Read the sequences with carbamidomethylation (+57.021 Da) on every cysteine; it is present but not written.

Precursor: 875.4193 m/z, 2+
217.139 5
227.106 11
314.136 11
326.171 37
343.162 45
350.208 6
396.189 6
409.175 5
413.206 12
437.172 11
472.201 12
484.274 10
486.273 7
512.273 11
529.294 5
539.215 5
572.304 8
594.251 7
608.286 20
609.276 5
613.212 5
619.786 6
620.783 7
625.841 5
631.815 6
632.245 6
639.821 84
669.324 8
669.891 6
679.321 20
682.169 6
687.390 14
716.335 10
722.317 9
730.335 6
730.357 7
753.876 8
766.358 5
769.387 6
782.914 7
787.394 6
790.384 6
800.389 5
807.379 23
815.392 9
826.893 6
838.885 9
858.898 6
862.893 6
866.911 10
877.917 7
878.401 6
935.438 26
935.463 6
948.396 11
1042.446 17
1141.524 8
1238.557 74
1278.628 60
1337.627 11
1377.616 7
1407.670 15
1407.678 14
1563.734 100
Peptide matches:
#1 ENVEPFVQQASDTASK 98%
Modified residues: none
Formula: C74H116N20O29
Calculated mass: 1748.8217 Da
Matched intensity: 42%
Cleavages seen: 8 of 15
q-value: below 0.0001
Source protein: Apolipoprotein Eb (apoeb, A0A8D0A7W0)
Observed mass: 1748.824 Da
Peak annotations:
639.821	y12++
1278.628	y12
343.162	b3
326.171	VEP internal
935.438	y9
807.379	y8
608.286	y6
679.321	y7
1407.678	y13
472.201	b4
716.335	b6
866.911	parent-NH3++
815.392	b7
753.876	y14++
787.394	a7

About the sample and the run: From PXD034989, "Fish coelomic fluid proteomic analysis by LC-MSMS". Enzymatic digestion was performed using trypsin. Note that the instrument was timsTOF Pro.